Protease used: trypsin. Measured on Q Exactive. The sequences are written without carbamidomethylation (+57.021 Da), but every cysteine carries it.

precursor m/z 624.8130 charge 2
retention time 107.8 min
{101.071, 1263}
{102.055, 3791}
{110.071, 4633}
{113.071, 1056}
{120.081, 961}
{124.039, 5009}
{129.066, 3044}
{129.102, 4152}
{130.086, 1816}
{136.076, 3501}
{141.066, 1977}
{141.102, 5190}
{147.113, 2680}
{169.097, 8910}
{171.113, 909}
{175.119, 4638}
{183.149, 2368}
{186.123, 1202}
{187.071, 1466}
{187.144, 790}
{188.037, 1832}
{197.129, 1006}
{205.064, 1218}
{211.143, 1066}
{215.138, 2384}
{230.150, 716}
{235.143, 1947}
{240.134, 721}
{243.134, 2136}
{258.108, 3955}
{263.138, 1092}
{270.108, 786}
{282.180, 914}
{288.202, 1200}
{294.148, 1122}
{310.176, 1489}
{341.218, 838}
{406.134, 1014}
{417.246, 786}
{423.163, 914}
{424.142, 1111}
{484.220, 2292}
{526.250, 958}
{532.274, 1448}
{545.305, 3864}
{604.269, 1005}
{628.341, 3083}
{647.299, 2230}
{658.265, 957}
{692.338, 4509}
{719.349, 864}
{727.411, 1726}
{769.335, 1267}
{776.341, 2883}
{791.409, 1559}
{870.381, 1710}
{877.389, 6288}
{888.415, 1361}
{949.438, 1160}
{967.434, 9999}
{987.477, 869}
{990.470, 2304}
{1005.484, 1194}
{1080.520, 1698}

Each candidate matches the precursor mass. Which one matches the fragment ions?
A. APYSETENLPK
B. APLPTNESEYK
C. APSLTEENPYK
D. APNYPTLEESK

Candidate B.

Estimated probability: 90%
Assignments: {"immonium E": 102.055, "y1-18": 129.102, "y1-17": 130.086, "immonium Y": 136.076, "a2": 141.102, "y1": 147.113, "b2": 169.097, "b3": 282.180, "y2": 310.176, "y8^2": 484.220, "y4": 526.250, "int. PTNESE": 658.265, "y6": 769.335, "y7": 870.381, "y8": 967.434, "y9": 1080.520}